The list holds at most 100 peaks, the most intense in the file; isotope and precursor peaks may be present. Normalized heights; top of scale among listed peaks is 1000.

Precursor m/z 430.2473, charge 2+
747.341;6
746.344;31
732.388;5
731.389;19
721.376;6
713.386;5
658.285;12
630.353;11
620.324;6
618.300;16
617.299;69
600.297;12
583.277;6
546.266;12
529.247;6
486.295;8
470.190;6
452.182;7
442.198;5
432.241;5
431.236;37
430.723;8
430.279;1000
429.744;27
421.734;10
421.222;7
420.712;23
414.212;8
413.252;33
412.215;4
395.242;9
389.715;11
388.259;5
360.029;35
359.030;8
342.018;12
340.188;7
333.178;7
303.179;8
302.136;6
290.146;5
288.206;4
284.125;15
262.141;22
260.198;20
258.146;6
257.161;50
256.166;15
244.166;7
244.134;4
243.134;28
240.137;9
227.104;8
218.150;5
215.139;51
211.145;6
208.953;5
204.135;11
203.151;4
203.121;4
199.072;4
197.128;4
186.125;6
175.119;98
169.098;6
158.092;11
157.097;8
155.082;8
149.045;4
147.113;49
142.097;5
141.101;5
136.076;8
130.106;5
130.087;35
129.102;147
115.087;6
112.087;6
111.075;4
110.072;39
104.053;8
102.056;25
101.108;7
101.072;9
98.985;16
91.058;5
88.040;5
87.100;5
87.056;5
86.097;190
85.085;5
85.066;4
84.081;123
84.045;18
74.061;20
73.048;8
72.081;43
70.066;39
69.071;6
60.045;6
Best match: KTGSPEIK
ID confidence: 95%
Other contenders: none
Formula: C37H66N10O13
Calculated mass: 858.4811 Da
Precursor error: -1.2 ppm
Bond coverage: 5 of 7
Neutral mass: 858.480 Da
Labelled peaks: imm(S) 60.045; imm(P) 70.066; imm(T) 74.061; imm(E-H2O) 84.045; imm(K-NH3) 84.081; imm(K-NH3) iso1 85.085; imm(L/I) 86.097; imm(L/I) iso1 87.100; a(1) 101.108; imm(E) 102.056; y(1)-H2O 129.102; y(1)-NH3 130.087; y(1)-H2O iso1 130.106; y(1) 147.113; y(2) 260.198; internal-PEI 340.188; prec-NH3++ 421.734; y(4) 486.295; b(6)-NH3 583.277; b(6) 600.297; y(6) 630.353; b(7) 713.386; y(7) 731.389; y(7) iso1 732.388

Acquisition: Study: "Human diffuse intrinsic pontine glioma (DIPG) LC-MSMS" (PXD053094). The sample was sourced from Homo sapiens. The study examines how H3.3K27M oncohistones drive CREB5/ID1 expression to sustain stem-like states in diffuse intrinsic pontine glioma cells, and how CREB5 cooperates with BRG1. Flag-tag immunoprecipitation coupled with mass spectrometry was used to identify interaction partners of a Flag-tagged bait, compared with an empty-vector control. Experimental condition: material: anti-Flag immunoprecipitate from whole-cell lysate; extract: Flag affinity pull-down, SDS-PAGE gel bands. The digesting enzyme was trypsin. The peptide ions were fragmented by HCD; the mass spectrometer was Q Exactive HF.